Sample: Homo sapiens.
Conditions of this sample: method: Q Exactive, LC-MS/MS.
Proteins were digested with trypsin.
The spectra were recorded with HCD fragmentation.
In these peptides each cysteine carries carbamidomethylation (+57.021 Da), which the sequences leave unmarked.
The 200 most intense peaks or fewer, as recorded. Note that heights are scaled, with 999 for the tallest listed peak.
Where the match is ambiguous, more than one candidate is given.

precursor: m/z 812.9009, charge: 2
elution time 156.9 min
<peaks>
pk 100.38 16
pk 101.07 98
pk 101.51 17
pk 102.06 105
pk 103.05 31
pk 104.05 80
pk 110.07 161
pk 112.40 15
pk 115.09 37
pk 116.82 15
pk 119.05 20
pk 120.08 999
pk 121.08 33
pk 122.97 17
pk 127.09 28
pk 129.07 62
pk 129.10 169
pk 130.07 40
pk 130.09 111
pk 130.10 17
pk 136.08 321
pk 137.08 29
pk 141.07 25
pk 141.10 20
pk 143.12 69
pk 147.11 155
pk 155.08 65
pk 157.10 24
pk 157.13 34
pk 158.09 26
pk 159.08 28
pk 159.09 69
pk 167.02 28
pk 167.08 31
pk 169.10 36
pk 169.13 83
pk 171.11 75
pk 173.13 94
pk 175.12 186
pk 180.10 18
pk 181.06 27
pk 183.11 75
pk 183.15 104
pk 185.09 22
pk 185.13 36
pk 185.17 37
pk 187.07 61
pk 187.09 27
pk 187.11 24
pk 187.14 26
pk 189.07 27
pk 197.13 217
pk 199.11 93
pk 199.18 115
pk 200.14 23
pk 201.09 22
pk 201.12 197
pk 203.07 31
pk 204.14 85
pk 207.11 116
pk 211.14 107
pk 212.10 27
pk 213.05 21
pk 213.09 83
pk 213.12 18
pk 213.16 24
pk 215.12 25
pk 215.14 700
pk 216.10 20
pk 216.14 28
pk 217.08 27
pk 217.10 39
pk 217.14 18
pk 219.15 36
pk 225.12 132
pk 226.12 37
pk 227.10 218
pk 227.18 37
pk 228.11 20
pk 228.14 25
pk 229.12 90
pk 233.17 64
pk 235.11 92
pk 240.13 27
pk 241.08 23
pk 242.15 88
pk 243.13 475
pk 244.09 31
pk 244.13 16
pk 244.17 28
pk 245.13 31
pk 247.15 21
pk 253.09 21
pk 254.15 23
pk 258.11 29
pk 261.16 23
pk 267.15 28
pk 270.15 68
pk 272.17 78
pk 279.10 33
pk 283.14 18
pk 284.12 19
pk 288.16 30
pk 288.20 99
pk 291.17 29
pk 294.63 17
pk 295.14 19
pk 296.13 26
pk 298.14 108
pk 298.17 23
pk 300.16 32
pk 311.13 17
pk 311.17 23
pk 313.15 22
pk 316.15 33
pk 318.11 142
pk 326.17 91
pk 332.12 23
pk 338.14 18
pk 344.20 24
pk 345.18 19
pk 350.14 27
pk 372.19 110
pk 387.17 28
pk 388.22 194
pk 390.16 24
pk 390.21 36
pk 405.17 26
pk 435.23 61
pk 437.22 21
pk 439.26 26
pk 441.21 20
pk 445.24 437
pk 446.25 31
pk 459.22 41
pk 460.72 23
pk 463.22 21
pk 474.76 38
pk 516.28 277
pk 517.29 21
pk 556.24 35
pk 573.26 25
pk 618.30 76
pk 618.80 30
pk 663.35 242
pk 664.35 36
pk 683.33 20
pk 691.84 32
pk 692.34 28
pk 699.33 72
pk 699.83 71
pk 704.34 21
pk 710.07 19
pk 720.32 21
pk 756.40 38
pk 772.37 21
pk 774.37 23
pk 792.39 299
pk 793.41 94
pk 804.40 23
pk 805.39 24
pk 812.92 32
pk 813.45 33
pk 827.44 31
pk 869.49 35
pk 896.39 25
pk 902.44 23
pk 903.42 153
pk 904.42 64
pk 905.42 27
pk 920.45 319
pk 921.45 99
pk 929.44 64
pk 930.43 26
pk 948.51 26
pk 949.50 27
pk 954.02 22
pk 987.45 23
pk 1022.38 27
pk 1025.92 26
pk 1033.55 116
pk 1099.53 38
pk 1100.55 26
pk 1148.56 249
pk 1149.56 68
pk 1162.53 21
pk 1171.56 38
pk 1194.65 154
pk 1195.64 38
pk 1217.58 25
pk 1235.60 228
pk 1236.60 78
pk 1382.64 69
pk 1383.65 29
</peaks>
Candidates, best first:
* ELFSN[+0.9840]LQEFAGPSGK, very strong, 99%
Formula: C73H109N17O25; Theoretical neutral mass: 1623.7781 Da; Precursor mass error: +5.7 ppm; Share of listed intensity explained: 57%; Protein: Thiol S-methyltransferase TMT1A (TMT1A, Q9H8H3); Position in protein: 57-71; Species: Homo sapiens
What each peak is:
| m/z | ion |
|---|---|
| 101.07 | immonium Q |
| 102.06 | a1 |
| 120.08 | immonium F |
| 121.08 | immonium F iso1 |
| 127.09 | int(GP-CO) |
| 129.07 | int(AG) |
| 129.10 | y1-H2O |
| 130.09 | y1-NH3 |
| 147.11 | y1 |
| 155.08 | int(GP) |
| 157.10 | int(PS-CO) |
| 167.08 | int(PS-H2O) |
| 185.09 | int(PS) |
| 187.11 | y2-NH3 |
| 201.12 | int(N[+0.9840]L-CO) |
| 203.07 | int(SN[+0.9840]) |
| 204.14 | y2 |
| 207.11 | int(FS-CO) |
| 215.14 | a2 |
| 216.14 | a2 iso1 |
| 217.10 | int(FS-H2O) |
| 225.12 | b2-H2O |
| 226.12 | int(AGP) |
| 229.12 | int(N[+0.9840]L) |
| 233.17 | int(LF-CO) |
| 235.11 | int(FS) |
| 242.15 | int(LQ) |
| 243.13 | b2 |
| 261.16 | int(LF) |
| 291.17 | y3 |
| 298.14 | int(SN[+0.9840]L-H2O) |
| 313.15 | int(AGPS) |
| 316.15 | int(SN[+0.9840]L) |
| 332.12 | int(FSN[+0.9840]-H2O) |
| 350.14 | int(FSN[+0.9840]) |
| 372.19 | b3-H2O |
| 388.22 | y4 |
| 390.21 | b3 |
| 445.24 | y5 |
| 446.25 | y5 iso1 |
| 459.22 | b4-H2O |
| 460.72 | y9++ |
| 463.22 | int(LFSN[+0.9840]) |
| 516.28 | y6 |
| 517.29 | y6 iso1 |
| 618.30 | y12++ |
| 618.80 | y12++ iso1 |
| 663.35 | y7 |
| 664.35 | y7 iso1 |
| 691.84 | y13++ |
| 692.34 | y13++ iso1 |
| 792.39 | y8 |
| 902.44 | y9-H2O |
| 903.42 | y9-NH3 |
| 904.42 | y9-NH3 iso1 |
| 905.42 | y9-NH3 iso2 |
| 920.45 | y9 |
| 921.45 | y9 iso1 |
| 1033.55 | y10 |
| 1148.56 | y11 |
| 1149.56 | y11 iso1 |
| 1217.58 | y12-H2O |
| 1235.60 | y12 |
| 1236.60 | y12 iso1 |